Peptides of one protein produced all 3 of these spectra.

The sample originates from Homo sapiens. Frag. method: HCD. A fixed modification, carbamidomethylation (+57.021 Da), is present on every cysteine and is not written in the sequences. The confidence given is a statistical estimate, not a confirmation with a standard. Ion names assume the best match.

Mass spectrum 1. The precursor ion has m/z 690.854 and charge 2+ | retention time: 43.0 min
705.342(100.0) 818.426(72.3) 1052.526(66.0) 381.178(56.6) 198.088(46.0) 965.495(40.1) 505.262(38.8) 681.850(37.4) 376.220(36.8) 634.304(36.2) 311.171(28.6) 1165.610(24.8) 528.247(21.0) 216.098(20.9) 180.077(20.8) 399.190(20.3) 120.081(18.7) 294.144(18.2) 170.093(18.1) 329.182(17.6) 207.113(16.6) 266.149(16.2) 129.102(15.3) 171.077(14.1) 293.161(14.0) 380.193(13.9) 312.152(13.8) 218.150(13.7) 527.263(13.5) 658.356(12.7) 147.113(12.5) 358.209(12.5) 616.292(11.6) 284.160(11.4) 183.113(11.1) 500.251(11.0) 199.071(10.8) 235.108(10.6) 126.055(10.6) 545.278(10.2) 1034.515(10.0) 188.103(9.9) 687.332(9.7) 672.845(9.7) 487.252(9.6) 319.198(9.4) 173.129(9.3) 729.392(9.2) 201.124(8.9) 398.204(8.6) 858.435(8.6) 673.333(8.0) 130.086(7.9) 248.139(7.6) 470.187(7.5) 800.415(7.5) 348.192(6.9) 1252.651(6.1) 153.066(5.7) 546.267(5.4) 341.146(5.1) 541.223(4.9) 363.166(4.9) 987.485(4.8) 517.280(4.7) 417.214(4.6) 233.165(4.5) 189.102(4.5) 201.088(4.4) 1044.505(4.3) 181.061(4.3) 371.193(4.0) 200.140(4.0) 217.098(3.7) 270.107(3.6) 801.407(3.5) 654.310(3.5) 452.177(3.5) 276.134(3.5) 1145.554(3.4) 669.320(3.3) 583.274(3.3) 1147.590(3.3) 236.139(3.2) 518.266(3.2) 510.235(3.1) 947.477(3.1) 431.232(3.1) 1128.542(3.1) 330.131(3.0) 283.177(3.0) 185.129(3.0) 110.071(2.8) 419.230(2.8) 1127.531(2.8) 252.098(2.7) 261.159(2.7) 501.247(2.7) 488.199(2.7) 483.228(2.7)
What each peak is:
147.113: y(1) +K
218.150: y(2) +A
319.198: y(3) +T
376.220: y(4) +G
505.262: y(5) +E
634.304: y(6) +E
705.342: y(7) +A
818.426: y(8) +L
965.495: y(9) +F
1052.526: y(10) +S
1165.610: y(11) +I
1252.651: y(12) +S
216.098: b(2) +QS
329.182: b(3) +I
129.102: y(1)-H2O
130.086: y(1)-NH3
200.140: y(2)-H2O
201.124: y(2)-NH3
358.209: y(4)-H2O
487.252: y(5)-H2O
616.292: y(6)-H2O
687.332: y(7)-H2O
800.415: y(8)-H2O
801.407: y(8)-NH3
947.477: y(9)-H2O
1034.515: y(10)-H2O
1147.590: y(11)-H2O
198.088: b(2)-H2O
199.071: b(2)-NH3
311.171: b(3)-H2O
312.152: b(3)-NH3
398.204: b(4)-H2O
399.190: b(4)-NH3
545.278: b(5)-H2O
658.356: b(6)-H2O
729.392: b(7)-H2O
858.435: b(8)-H2O
987.485: b(9)-H2O
1044.505: b(10)-H2O
1145.554: b(11)-H2O
188.103: a(2)
681.850: prec-H2O++
185.129: int LA
201.088: int AE
207.113: int SF-CO
217.098: int SF-H2O
233.165: int FL-CO
235.108: int SF
261.159: int FL
330.131: int AEE
348.192: int ISF
419.230: int SFLA
120.081: Imm-F
Top candidate: QSISFLAEEGTAK
Reliability: confident, 99%

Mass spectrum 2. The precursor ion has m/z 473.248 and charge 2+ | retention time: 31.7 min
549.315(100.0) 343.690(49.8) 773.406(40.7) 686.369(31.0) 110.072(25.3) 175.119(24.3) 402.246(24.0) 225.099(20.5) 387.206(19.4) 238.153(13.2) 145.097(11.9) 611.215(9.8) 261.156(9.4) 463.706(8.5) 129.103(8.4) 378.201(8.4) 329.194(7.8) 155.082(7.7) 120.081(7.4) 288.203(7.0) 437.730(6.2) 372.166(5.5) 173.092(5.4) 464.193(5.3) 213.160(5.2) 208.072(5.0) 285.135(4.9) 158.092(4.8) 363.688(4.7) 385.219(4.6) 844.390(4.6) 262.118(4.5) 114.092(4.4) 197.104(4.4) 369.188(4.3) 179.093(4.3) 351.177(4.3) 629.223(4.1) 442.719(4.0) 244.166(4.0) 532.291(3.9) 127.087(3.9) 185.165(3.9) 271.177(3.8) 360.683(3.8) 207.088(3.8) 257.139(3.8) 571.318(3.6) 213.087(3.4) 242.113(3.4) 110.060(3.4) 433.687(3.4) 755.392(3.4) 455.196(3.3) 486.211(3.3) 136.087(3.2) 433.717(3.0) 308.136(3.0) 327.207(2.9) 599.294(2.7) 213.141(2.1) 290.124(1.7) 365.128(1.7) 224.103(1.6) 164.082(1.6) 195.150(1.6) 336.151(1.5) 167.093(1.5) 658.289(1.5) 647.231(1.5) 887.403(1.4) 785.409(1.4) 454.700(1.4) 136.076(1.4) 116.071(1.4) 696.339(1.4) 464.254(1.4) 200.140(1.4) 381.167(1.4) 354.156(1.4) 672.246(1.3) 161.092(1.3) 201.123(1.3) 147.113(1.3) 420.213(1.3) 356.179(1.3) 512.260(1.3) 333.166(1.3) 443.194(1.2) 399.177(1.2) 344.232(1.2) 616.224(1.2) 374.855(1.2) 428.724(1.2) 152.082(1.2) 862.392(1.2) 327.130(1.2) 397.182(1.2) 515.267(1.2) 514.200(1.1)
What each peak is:
175.119: y(1) +R
288.203: y(2) +I
402.246: y(3) +N
549.315: y(4) +F
686.369: y(5) +H
343.690: y(5)++
773.406: y(6) +S
387.206: y(6)++
437.730: y(7)++ +T
173.092: b(2) +AT
397.182: b(4) +SH
658.289: b(6) +FN
158.092: y(1)-NH3
271.177: y(2)-NH3
385.219: y(3)-NH3
532.291: y(4)-NH3
755.392: y(6)-H2O
378.201: y(6)-H2O++
428.724: y(7)-H2O++
155.082: b(2)-H2O
242.113: b(3)-H2O
145.097: a(2)
369.188: a(4)
197.104: int SH-CO
207.088: int SH-H2O
225.099: int SH
257.139: int HF-CO
262.118: int FN
285.135: int HF
354.156: int SHF-H2O
372.166: int SHF
399.177: int HFN
486.211: int SHFN
512.260: int HFNI
110.072: Imm-H
120.081: Imm-F
Top candidate: ATSHFNIR
Reliability: confident, 99%

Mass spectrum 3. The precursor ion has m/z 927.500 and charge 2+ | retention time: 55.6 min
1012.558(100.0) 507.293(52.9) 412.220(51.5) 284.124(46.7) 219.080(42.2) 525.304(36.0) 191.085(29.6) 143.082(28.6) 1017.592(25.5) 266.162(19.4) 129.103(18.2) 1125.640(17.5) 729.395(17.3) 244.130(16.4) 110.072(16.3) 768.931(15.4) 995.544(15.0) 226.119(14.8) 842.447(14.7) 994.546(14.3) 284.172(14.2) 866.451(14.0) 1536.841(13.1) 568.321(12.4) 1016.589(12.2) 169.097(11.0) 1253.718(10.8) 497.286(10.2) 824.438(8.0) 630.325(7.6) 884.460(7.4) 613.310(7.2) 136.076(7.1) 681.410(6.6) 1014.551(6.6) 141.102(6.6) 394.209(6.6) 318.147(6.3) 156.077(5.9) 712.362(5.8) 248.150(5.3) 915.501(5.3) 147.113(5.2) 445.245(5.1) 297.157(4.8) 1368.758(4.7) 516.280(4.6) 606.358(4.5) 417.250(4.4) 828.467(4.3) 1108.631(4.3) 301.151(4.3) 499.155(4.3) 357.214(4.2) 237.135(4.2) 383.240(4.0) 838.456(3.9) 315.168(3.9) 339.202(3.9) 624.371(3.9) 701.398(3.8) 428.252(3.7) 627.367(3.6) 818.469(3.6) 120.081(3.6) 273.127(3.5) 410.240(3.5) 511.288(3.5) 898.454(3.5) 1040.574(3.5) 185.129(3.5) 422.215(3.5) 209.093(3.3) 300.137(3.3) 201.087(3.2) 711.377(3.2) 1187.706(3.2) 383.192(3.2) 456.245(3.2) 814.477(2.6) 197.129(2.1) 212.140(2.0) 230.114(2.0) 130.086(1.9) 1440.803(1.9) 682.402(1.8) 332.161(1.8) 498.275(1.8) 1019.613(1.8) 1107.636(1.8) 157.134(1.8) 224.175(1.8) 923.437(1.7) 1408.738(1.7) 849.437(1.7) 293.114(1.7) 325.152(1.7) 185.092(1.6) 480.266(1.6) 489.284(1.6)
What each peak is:
147.113: y(1) +K
284.172: y(2) +H
383.240: y(3) +V
497.286: y(4) +N
568.321: y(5) +A
681.410: y(6) +L
828.467: y(7) +F
915.501: y(8) +S
1012.558: y(9) +P
1125.640: y(10) +L
1253.718: y(11) +K
627.367: y(11)++
1368.758: y(12) +D
1536.841: y(14) +PA
768.931: y(14)++
818.469: y(15)++ +V
219.080: b(2) +SM
318.147: b(3) +V
842.447: b(8)
129.103: y(1)-H2O
130.086: y(1)-NH3
266.162: y(2)-H2O
994.546: y(9)-H2O
995.544: y(9)-NH3
498.275: y(9)-NH3++
1107.636: y(10)-H2O
1108.631: y(10)-NH3
300.137: b(3)-H2O
824.438: b(8)-H2O
191.085: a(2)
141.102: int PA-CO
157.134: int LA-CO
169.097: int PA
185.092: int PS
185.129: int LA
197.129: int VP
237.135: int VH
244.130: int DK
284.124: int PAD
315.168: int ADK
332.161: int PSF
357.214: int DKL
383.192: int VPAD
412.220: int PADK
422.215: int ANVH
428.252: int ADKL
445.245: int LPSF
516.280: int PSFLA
525.304: int PADKL
630.325: int PSFLAN
110.072: Imm-H
120.081: Imm-F
Top candidate: SMVPADKLPSFLANVHK
Reliability: confident, 99%

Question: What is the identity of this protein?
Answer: N-acetylgalactosamine kinase (GALK2, Q01415).

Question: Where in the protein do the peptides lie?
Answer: QSISFLAEEGTAK (191-203), ATSHFNIR (236-243), SMVPADKLPSFLANVHK (410-426).

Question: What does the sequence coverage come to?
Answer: Out of 458 residues, 38; that is 8%.